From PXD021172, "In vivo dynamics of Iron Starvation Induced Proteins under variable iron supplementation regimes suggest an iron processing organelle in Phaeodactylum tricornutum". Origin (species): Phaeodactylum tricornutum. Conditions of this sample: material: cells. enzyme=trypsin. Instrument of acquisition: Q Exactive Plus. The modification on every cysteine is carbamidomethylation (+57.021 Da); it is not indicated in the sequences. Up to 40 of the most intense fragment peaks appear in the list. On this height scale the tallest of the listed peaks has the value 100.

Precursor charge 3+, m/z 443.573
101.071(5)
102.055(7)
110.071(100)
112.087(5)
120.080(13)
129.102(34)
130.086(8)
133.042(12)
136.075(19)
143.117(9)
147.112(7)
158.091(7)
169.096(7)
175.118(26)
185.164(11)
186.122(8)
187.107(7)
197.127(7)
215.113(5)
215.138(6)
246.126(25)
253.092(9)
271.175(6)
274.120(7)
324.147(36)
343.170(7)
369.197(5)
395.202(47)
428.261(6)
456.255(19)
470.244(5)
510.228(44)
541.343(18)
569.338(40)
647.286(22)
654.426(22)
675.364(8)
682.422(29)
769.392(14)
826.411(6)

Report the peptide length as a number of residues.
A total of 11 residues.

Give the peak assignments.
y1+ +R (175.12), y3+ +YG (395.20), y4+ +D (510.23), y5+ +H (647.29), y5++ (324.15), b3+ +GRE (343.17), b4+ +L (456.26), b5+ +L (569.34), b6+ +L (682.42), y1-NH3+ (158.09), y2-NH3+ (215.11), a4+ (428.26), a5+ (541.34), a6+ (654.43), internal HD (253.09), imm. E (102.06), imm. H (110.07), imm. R-NH3 (112.09), imm. Y (136.08)

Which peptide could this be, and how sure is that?
* GRELLLHDYGR: near certain, 99%